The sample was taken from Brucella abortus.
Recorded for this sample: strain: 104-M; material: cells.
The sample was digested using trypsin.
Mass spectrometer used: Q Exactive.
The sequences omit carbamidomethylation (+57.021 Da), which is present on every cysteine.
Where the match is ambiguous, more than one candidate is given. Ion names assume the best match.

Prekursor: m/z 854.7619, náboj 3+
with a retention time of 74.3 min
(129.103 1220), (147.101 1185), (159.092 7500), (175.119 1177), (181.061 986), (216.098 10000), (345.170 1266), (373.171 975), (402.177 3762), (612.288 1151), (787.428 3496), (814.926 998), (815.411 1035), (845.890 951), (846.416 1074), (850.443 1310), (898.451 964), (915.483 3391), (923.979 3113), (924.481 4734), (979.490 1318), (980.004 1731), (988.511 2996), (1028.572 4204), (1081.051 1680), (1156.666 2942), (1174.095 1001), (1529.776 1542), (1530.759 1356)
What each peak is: 175.119 -> y(1) +R | 787.428 -> y(7) | 915.483 -> y(8) +Q | 1028.572 -> y(9) +L | 1156.666 -> y(10) +K | 1529.776 -> y(13) +EDE | 814.926 -> y(14)++ +V | 850.443 -> y(15)++ +A | 923.979 -> y(16)++ +F | 1081.051 -> y(18)++ +WQ | 1174.095 -> y(19)++ +W | 216.098 -> b(2) +SQ | 402.177 -> b(3) +W | 898.451 -> y(8)-NH3 | 979.490 -> y(17)-NH3++ | 373.171 -> internal-DEK | 159.092 -> immonium W | 924.481 -> y(16)++ M+1
Possible sequences:
  SQWWQFAVEDEKLQGELEALR [0.99]
Modified residues: none; Elemental formula: C116H172N30O36; Mass error: +3.4 ppm; Backbone bonds with an ion: 11 of 20; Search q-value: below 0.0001; Protein: DNA-directed RNA polymerase subunit beta (rpoB, Q57CP8); Residues: 1017-1037; Protein's organism: Brucella abortus; Precursor neutral mass: 2561.264 Da